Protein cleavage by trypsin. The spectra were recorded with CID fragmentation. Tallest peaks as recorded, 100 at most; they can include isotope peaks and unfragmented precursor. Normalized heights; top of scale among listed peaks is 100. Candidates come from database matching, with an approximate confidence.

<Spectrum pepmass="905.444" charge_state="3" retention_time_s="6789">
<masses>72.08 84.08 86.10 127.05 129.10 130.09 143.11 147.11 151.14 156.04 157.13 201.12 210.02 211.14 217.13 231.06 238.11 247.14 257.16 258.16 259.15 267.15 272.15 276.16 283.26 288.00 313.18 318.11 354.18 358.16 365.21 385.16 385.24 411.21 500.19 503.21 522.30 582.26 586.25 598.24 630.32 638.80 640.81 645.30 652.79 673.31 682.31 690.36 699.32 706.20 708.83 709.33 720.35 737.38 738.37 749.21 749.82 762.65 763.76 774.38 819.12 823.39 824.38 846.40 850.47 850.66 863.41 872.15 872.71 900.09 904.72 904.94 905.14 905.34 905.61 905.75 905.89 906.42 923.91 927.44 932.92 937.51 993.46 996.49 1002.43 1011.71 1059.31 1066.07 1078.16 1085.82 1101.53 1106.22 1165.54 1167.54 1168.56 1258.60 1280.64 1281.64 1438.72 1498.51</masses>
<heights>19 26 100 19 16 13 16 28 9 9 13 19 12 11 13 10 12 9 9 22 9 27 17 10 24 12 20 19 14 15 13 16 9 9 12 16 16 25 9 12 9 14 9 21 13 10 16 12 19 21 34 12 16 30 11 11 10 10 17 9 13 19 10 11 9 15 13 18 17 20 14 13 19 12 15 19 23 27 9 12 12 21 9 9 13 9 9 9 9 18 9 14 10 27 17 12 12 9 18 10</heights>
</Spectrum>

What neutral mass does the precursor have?
2713.310 Da = 3 × (m/z − 1.00728).

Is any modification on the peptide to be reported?
No.

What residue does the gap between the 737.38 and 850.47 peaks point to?
The gap equals 113.09 and corresponds to leucine or isoleucine (L/I), which has a residue mass of 113.08.

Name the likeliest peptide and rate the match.
DLKDEYVENGLSAIDDSLSQFVEK 99%

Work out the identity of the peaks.
mz,ion
72.08,imm. V
84.08,imm. K-NH3
86.10,imm. L/I
129.10,y1-H2O
130.09,y1-NH3
147.11,y1
201.12,a2
276.16,y2
385.24,internal LSAI
522.30,y4
582.26,b10 2+
638.80,b11 2+
640.81,y11 2+
673.31,b12-H2O 2+
682.31,b12 2+
708.83,b13-H2O 2+
709.33,b13-NH3 2+
720.35,y6-NH3
737.38,y6
774.38,b14 2+
823.39,b15-NH3 2+
846.40,b7-NH3
850.47,y7
863.41,b7
923.91,b17-H2O 2+
932.92,b17 2+
937.51,y8
1167.54,y10
1258.60,b11-H2O
1280.64,y11
1281.64,y11 isotope
1438.72,y13

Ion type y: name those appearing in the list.
y1, y2, y4, y6, y7, y8, y10, y11 and y13.